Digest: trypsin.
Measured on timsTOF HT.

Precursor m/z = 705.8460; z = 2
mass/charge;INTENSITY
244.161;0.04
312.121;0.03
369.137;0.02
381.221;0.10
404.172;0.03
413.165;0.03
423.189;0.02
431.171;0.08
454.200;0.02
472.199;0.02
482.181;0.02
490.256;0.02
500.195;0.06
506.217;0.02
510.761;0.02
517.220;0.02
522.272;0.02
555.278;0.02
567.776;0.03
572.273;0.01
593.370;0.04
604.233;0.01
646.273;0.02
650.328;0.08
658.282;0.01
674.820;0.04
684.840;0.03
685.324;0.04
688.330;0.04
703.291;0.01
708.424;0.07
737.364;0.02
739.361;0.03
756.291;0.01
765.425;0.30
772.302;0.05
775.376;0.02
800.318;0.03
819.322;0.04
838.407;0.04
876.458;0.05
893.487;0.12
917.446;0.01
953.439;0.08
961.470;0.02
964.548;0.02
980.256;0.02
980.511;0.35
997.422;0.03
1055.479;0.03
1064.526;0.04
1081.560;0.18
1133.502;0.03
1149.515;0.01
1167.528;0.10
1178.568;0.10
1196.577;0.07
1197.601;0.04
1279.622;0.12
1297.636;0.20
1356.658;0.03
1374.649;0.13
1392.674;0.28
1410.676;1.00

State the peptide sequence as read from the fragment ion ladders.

The neutral mass is 1409.677 Da for the 2+ precursor at m/z 705.8460.

Starting from water plus a proton (19.018), the y series reads from the C-terminus:
y2 244.161: +225.143 = a gap consistent with K + P
y3 381.221: +137.060 = H
y5 593.370: +212.149 = a gap consistent with L/I + V
y7 765.425: +172.055 = a gap consistent with D + G
y8 893.487: +128.062 = Q
y9 980.511: +87.024 = S
y10 1081.560: +101.049 = T
y11 1196.577: +115.017 = D
y12 1297.636: +101.059 = T
Subtract the last y ion from the whole peptide (MH+): 113.05 = A with the terminal +42.01

b ions: N-terminus first, starting mass one proton (1.007):
b ion 431.171: +430.164 = residues not identified by this step
b ion 646.273: +215.102 = a gap consistent with N + T, or Q + S
b ion 703.291: +57.018 = G
b ion 1167.528: +464.237 = residues not identified by this step
(MH+ - H2O) less the final b ion: 225.15 = a gap consistent with K + P

Given the precursor mass, the b ion at 703.291 and the y ion at 593.370 break bonds that are 115.03 apart: D

Reading, N- to C-terminus: (ac)-ATDTSQGD[gap 212.149]H[gap 225.143] (unresolved stretches are given as masses).

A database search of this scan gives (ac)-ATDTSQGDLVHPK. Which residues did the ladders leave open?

- LV: calculated 212.152, observed 212.149
- PK: calculated 225.148, observed 225.143
The peptide's calculated mass is 1409.679 Da.

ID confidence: near certain
Peaks accounted for: y_2 244.161; b_3-H2O 312.121; y_3 381.221; b_4-H2O 413.165; b_4 431.171; b_5-H2O 500.195; y_5 593.370; b_6 646.273; b_7 703.291; y_7 765.425; b_8-H2O 800.318; y_8-NH3 876.458; y_8 893.487; y_9 980.511; y_10-NH3 1064.526; y_10 1081.560; b_11-H2O 1149.515; b_11 1167.528; y_11-H2O 1178.568; y_11 1196.577; y_12-H2O 1279.622; y_12 1297.636; precursor 1410.676